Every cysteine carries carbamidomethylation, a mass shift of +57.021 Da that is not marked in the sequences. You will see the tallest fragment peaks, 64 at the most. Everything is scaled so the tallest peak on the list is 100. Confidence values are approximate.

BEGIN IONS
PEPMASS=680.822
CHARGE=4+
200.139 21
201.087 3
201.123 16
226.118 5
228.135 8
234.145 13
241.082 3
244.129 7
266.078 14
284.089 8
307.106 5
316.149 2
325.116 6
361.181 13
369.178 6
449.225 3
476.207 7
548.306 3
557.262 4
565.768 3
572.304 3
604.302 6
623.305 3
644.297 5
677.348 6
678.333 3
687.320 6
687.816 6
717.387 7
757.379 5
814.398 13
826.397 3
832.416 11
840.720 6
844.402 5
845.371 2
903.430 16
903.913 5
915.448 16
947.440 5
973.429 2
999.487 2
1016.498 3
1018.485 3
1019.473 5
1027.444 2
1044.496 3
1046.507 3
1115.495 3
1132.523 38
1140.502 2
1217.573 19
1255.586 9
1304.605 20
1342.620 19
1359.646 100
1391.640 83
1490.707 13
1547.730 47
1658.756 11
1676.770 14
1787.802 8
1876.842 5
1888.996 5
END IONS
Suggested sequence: SLDKQGQSAEEGVSSSNTTHENSISK
Match confidence: confident, 99%
Chemical formula: C108H178N34O48 | Share of listed intensity explained: 51% | Bond coverage: 18 of 25 | Protein's organism: Nematostella vectensis | Observed mass: 2719.259 Da | Order not fixed by the main ion series: S1-L2, K4-Q5, G6-Q7, N22-I24, S25-K26
Peak annotations: 201.087 -> int AE | 201.123 -> b2 | 234.145 -> y2 | 244.129 -> int DK | 316.149 -> b3 | 449.225 -> b9-H2O^2 | 548.306 -> y5 | 557.262 -> y10-NH3^2 | 565.768 -> y10^2 | 572.304 -> b5 | 644.297 -> y12-NH3^2 | 677.348 -> y6 | 687.320 -> y13-H2O^2 | 687.816 -> y13-NH3^2 | 757.379 -> b7 | 814.398 -> y7 | 826.397 -> b8-H2O | 840.720 -> y24^3 | 844.402 -> b8 | 915.448 -> b9 | 973.429 -> y19-H2O^2 | 999.487 -> y9-NH3 | 1016.498 -> y9 | 1044.496 -> b10 | 1217.573 -> y11 | 1304.605 -> y12 | 1391.640 -> y13 | 1490.707 -> y14 | 1547.730 -> y15 | 1658.756 -> y16-H2O | 1676.770 -> y16 | 1787.802 -> b18-H2O | 1876.842 -> y18

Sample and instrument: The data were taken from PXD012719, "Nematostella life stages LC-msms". Organism of origin: Nematostella vectensis. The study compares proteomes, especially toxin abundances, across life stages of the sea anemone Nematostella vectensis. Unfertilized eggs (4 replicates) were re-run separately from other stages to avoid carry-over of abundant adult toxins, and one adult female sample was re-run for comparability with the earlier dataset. Digestion enzyme: trypsin. The data come from Q Exactive. The peak lists were processed by MaxQuant, which moves fragments of known charge to their 1+ m/z.